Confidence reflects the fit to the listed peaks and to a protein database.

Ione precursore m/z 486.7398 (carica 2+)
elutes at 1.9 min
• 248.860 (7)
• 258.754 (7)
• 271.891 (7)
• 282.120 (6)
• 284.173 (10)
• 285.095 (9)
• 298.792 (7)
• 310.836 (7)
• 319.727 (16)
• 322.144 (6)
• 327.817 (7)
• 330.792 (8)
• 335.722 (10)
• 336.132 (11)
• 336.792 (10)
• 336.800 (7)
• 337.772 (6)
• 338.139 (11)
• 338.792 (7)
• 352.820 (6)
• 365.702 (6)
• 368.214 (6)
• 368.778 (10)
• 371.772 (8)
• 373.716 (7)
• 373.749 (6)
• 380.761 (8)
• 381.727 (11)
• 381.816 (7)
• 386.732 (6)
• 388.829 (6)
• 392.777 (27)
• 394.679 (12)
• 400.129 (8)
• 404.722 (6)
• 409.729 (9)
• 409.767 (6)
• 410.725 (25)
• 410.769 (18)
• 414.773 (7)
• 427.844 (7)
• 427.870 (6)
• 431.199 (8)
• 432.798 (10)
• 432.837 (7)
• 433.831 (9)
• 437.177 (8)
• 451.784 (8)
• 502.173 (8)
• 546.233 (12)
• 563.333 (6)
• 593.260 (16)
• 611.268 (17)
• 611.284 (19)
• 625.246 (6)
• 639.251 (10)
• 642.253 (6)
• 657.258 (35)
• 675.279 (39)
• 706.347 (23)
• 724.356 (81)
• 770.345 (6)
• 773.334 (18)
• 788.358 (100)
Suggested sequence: AILEDM[Oxidation]HK, probability 99%
Modifications: oxidation on M6
Calculated mass: 971.4746 Da
Explained intensity: 39%
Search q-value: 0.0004
Observed mass: 971.465 Da
Peak labels: 284.17 y2; 338.14 y5++; 394.68 y6++; 400.13 DM[Oxidation]H internal; 431.20 y3; 546.23 y4; 657.26 y5-H2O; 675.28 y5; 724.36 y6-CH4SO; 770.35 y6-H2O; 788.36 y6

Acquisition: Organism(s): Bos taurus. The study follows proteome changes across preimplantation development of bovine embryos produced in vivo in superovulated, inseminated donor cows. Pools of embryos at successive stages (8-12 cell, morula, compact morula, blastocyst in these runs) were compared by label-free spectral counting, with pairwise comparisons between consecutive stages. The sample was digested using trypsin. MS instrument: timsTOF Pro.